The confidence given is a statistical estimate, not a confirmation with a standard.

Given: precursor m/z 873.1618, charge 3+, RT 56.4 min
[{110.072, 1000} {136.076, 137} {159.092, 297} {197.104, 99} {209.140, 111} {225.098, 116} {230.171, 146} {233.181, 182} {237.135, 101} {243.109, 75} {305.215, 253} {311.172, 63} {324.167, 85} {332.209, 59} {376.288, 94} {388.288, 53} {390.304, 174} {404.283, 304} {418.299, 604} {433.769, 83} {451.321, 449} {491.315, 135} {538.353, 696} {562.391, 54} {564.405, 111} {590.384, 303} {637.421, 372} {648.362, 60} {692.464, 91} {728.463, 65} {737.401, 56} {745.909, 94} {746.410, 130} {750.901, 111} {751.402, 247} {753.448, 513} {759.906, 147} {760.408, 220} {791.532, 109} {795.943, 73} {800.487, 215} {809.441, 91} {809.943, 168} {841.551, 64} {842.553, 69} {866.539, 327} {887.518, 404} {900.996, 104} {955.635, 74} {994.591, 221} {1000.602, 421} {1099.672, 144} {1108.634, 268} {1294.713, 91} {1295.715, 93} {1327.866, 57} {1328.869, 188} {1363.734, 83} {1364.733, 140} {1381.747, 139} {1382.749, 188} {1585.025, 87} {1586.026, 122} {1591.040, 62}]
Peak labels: 110.07 [imm. H] | 136.08 [imm. Y] | 159.09 [imm. W] | 197.10 [SH-28 internal] | 209.14 [HV-28 internal] | 225.10 [SH internal] | 237.14 [HV internal] | 243.11 [QN internal] | 305.22 [whole tag] | 324.17 [SHV internal] | 376.29 [a1] | 404.28 [b1] | 451.32 [y1] | 491.32 [b2] | 538.35 [y2] | 562.39 [a3] | 590.38 [b3] | 637.42 [y3] | 750.90 [b10-18^2] | 753.45 [b4] | 759.91 [b10^2] | 760.41 [b10^2 isotope] | 800.49 [y4] | 809.44 [b11^2] | 809.94 [b11^2 isotope] | 866.54 [b5] | 887.52 [y5] | 994.59 [b6] | 1000.60 [y6] | 1099.67 [y7] | 1108.63 [b7] | 1294.71 [b8] | 1295.72 [b8 isotope] | 1363.73 [b9-18] | 1381.75 [b9] | 1382.75 [b9 isotope]
Proposed sequence: (tmtpro)-VSVYLQNWSHVLSYVSK(tmtpro)
Reliability: confident
Other candidates: none
Chemical formula: C110[13C]14H191N25[15N]4O32 | Mass error: +2.9 ppm | Share of listed intensity explained: 72% | Bond coverage: 16 of 16 | Protein: COP9 signalosome complex subunit 1 (GPS1, Q13098) | Location: 208-224 | Taxon: Homo sapiens | Observed mass: 2616.464 Da
Probable co-eluting peptide: (tmtpro)-LPNVLIVQLK(tmtpro) [z=2] - 564.41 [y2] | 692.46 [y3] | 728.46 [b4] | 791.53 [y4] | 841.55 [b5] | 1327.87 [y9]

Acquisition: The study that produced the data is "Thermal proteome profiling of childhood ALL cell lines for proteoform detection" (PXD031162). Species sampled: Homo sapiens. Enzyme: trypsin. Setup: Q Exactive HF, HCD.